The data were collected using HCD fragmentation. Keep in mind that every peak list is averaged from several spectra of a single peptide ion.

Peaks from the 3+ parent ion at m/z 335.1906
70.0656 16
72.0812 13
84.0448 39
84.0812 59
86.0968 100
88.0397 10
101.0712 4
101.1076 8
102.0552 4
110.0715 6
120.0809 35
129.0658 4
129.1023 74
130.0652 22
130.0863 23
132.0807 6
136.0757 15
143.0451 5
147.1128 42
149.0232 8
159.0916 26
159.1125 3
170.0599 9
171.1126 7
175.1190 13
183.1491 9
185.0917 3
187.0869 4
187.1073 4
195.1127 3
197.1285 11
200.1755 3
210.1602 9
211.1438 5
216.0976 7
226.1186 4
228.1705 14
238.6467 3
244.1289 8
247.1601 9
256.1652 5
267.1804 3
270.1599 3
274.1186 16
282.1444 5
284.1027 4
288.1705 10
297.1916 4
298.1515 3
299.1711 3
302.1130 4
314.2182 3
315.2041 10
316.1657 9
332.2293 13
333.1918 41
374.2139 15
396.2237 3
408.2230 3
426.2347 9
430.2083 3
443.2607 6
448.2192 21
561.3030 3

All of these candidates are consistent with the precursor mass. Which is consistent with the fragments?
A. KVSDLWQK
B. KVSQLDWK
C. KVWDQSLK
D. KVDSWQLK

B.

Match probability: 99%
Fragment ions: 86.10 -> imm. L/I; 129.10 -> y1-H2O; 84.08 -> imm. K-NH3; 147.11 -> y1; 333.19 -> y2; 84.04 -> imm. Q-NH3; 159.09 -> imm. W; 130.09 -> y1-NH3; 448.22 -> y3; 274.12 -> int DW-CO; 228.17 -> b2; 72.08 -> imm. V; 315.20 -> b3; 88.04 -> imm. D; 426.23 -> b4-NH3; 210.16 -> b2-H2O; 316.17 -> y2-NH3; 101.11 -> a1; 216.10 -> y3-NH3²⁺; 443.26 -> b4; 211.14 -> b2-NH3; 101.07 -> imm. Q; 187.11 -> int VS; 302.11 -> int DW; 297.19 -> b3-H2O; 159.11 -> int VS-CO; 561.30 -> y4; 200.18 -> a2; 430.21 -> y3-H2O; 270.16 -> b5-NH3²⁺